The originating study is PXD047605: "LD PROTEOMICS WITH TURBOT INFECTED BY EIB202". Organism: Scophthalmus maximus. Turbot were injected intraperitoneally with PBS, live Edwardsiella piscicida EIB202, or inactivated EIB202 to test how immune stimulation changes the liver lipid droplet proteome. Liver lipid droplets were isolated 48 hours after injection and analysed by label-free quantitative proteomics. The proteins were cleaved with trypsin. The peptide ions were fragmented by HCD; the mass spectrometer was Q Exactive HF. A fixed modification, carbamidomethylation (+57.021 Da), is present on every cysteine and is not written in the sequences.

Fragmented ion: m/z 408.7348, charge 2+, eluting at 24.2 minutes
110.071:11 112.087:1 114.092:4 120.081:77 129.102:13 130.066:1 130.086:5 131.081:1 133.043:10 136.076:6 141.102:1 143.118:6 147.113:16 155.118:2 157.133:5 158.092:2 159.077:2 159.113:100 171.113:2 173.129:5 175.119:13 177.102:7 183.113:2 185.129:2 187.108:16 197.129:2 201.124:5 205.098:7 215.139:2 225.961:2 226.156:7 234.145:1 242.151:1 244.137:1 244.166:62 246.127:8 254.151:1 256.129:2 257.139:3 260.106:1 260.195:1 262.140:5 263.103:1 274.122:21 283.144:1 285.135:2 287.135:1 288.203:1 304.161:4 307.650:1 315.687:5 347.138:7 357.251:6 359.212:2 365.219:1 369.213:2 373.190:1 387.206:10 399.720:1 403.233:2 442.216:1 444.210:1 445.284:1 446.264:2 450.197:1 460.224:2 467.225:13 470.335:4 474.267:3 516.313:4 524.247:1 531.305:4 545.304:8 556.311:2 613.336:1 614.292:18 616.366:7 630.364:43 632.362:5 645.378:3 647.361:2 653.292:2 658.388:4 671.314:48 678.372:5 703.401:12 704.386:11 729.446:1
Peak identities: 159.113 a2 | 244.166 y2 | 630.364 y5 | 147.113 y1 | 187.108 b2 | 129.102 y1-18 | 387.206 internal-CLI | 133.043 imm(C(cam)) | 226.156 y2-18 | 347.138 b3 | 357.251 y3 | 130.086 y1-17 | 315.687 y5^2 | 470.335 y4 | 460.224 b4 | 442.216 b4-18 | 365.219 y6^2 | 373.190 internal-VCL | 613.336 y5-17
Top candidate: SVCLIPK
Probability correct: 99%
Modified residues: only the fixed ones
Elemental formula: C36H65N9O10S
Calculated monoisotopic mass: 815.4575 Da
Intensity explained: 45%